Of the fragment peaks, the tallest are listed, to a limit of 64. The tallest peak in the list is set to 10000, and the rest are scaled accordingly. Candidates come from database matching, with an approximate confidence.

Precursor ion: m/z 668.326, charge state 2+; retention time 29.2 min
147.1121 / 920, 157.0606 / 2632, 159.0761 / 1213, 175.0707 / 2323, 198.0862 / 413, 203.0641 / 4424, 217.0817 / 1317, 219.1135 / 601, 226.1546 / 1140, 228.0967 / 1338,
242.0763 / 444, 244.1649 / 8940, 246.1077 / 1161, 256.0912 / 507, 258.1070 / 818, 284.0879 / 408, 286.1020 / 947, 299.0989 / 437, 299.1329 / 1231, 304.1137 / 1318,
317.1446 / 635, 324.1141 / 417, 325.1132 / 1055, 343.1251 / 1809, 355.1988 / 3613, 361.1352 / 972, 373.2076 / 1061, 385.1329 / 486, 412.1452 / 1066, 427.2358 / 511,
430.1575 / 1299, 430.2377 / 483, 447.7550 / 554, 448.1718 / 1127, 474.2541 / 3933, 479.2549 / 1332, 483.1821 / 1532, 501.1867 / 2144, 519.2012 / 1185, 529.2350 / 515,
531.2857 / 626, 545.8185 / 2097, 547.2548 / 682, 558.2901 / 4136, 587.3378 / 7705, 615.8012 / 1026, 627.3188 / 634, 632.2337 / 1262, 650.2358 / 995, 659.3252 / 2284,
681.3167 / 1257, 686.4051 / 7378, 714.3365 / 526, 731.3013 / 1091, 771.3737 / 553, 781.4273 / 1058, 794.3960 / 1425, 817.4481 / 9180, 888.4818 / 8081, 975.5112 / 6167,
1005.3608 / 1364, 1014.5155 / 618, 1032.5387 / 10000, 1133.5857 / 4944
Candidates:
  SDTGSAMVLTEPK | 0.99
Modified residues: none; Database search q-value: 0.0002; Measured neutral mass: 1334.637 Da
Peak labels:
147.1121 / 920 "y1", 157.0606 / 2632 "none", 159.0761 / 1213 "int. TG", 175.0707 / 2323 "a2", 198.0862 / 413 "none", 203.0641 / 4424 "b2", 217.0817 / 1317 "int. DT", 219.1135 / 601 "none", 226.1546 / 1140 "y2-H2O", 228.0967 / 1338 "int. TGS-H2O",
242.0763 / 444 "none", 244.1649 / 8940 "y2", 246.1077 / 1161 "int. TGS", 256.0912 / 507 "none", 258.1070 / 818 "none", 284.0879 / 408 "none", 286.1020 / 947 "b3-H2O", 299.0989 / 437 "none", 299.1329 / 1231 "none", 304.1137 / 1318 "b3",
317.1446 / 635 "int. TGSA", 324.1141 / 417 "none", 325.1132 / 1055 "none", 343.1251 / 1809 "b4-H2O", 355.1988 / 3613 "y3-H2O", 361.1352 / 972 "b4", 373.2076 / 1061 "y3", 385.1329 / 486 "none", 412.1452 / 1066 "none", 427.2358 / 511 "none",
430.1575 / 1299 "b5-H2O", 430.2377 / 483 "none", 447.7550 / 554 "none", 448.1718 / 1127 "b5", 474.2541 / 3933 "y4", 479.2549 / 1332 "y9-H2O(2+)", 483.1821 / 1532 "none", 501.1867 / 2144 "b6-H2O", 519.2012 / 1185 "b6", 529.2350 / 515 "none",
531.2857 / 626 "none", 545.8185 / 2097 "none", 547.2548 / 682 "none", 558.2901 / 4136 "y11-H2O(2+)", 587.3378 / 7705 "y5", 615.8012 / 1026 "y12-H2O(2+)", 627.3188 / 634 "none", 632.2337 / 1262 "b7-H2O", 650.2358 / 995 "b7", 659.3252 / 2284 "p-H2O(2+)",
681.3167 / 1257 "none", 686.4051 / 7378 "y6", 714.3365 / 526 "none", 731.3013 / 1091 "b8-H2O", 771.3737 / 553 "none", 781.4273 / 1058 "none", 794.3960 / 1425 "none", 817.4481 / 9180 "y7", 888.4818 / 8081 "y8", 975.5112 / 6167 "y9",
1005.3608 / 1364 "none", 1014.5155 / 618 "y10-H2O", 1032.5387 / 10000 "y10", 1133.5857 / 4944 "y11"

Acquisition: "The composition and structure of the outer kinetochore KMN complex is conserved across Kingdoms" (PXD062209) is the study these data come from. Sampled organism(s): Arabidopsis thaliana. Arabidopsis cell cultures expressing GSrhino-tagged baits; GSrhino affinity pull-down, on-bead tryptic digestion; LC-MS/MS on Q Exactive; NSAF-based filtering against a control AP-MS dataset. Conditions of this sample: material: cell suspension culture; extract: GSrhino affinity purification, on-bead digest. Enzymatic digestion was performed using trypsin. Instrument = Q Exactive.